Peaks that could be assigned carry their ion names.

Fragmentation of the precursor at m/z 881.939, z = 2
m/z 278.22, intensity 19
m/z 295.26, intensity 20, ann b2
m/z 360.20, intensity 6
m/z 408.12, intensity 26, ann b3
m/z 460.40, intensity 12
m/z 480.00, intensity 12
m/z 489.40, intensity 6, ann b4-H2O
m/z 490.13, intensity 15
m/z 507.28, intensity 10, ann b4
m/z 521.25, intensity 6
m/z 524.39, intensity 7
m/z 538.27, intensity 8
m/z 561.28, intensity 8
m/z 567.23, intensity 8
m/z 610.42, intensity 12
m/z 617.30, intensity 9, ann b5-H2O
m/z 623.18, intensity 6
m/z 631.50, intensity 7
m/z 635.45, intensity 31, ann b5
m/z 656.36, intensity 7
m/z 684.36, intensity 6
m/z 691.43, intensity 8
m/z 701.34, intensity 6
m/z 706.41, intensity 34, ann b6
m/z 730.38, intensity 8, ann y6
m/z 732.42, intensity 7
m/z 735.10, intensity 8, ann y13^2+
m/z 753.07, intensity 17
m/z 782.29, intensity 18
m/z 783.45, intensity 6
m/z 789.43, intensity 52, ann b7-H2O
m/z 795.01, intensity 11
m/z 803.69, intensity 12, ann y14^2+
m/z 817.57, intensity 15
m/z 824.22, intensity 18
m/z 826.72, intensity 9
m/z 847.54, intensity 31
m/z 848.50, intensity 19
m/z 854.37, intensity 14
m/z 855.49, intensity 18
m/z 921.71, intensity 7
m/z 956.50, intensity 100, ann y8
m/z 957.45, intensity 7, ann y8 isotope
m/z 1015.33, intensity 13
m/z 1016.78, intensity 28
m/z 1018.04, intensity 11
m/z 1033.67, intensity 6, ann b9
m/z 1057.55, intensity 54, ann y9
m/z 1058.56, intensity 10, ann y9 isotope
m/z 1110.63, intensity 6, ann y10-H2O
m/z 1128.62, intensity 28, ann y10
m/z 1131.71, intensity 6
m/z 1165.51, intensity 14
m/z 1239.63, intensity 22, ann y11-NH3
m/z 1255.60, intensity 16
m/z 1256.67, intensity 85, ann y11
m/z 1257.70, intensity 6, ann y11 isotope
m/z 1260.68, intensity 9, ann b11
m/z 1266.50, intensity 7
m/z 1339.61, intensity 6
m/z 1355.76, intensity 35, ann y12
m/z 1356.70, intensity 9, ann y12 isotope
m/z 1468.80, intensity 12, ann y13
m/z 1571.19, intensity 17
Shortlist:
- (+27.99)-EHLVQATPENLQEAR (0.90)
Molecular formula: C74H119N23O27
Intensity explained: 57%
Bond coverage: 9 of 14
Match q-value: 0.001
Protein: Inter-alpha-trypsin inhibitor heavy chain H3 (ITIH3, Q06033)
Neutral mass: 1761.863 Da
Order not fixed by the main ion series: P8-E9, N10-L11, Q12-R15

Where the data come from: Biological source: Homo sapiens. Conditions of this sample: material: blood plasma, immunodepleted of 14 abundant proteins. Digestion protease: trypsin. Acquisition details: instrument LTQ Orbitrap Elite, fragmentation CID. The fragment scans are low resolution (about ±0.5 m/z).